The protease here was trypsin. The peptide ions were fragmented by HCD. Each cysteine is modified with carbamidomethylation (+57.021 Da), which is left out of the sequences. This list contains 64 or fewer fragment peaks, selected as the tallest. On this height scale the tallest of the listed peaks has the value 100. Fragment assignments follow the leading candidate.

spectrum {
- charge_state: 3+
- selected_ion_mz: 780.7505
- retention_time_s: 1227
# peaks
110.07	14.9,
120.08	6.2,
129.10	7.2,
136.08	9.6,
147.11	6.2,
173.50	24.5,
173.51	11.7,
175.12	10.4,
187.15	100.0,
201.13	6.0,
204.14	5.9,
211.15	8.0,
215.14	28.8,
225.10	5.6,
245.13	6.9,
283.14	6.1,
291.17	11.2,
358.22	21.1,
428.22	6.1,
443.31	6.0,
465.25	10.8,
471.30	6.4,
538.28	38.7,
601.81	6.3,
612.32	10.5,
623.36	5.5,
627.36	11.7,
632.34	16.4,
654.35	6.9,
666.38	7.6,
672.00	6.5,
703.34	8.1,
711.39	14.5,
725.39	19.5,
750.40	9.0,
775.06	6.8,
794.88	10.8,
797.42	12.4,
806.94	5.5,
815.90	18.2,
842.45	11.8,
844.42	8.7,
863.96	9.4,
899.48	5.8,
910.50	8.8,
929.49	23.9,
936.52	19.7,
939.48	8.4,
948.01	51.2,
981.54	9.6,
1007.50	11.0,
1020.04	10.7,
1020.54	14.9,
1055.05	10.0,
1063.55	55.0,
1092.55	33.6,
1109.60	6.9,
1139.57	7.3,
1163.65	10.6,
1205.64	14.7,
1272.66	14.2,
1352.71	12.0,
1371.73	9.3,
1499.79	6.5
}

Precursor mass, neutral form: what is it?
2339.230 Da, from (m/z − 1.00728) × 3.

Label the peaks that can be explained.
imm. H 110.07
imm. Y 136.08
y1+ 175.12
a2+ 187.15
int. LS 201.13
b2+ 215.14
int. PAN 283.14
b5-H2O+ 428.22
y4+ 538.28
int. PANLQV 623.36
y5+ 666.38
y12++ 750.40
y6+ 797.42
y13++ 806.94
y14++ 863.96
y15++ 899.48
y7+ 910.50
y16++ 948.01
y8+ 981.54
y18++ 1020.04
y18++ isotope 1020.54
y19-NH3++ 1055.05
y19++ 1063.55
y9+ 1109.60
y10+ 1272.66
y11+ 1371.73
y12+ 1499.79

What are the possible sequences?
TLSGSPANLQVYQAIMKPHER (99%)

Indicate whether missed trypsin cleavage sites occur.
No missed cleavages.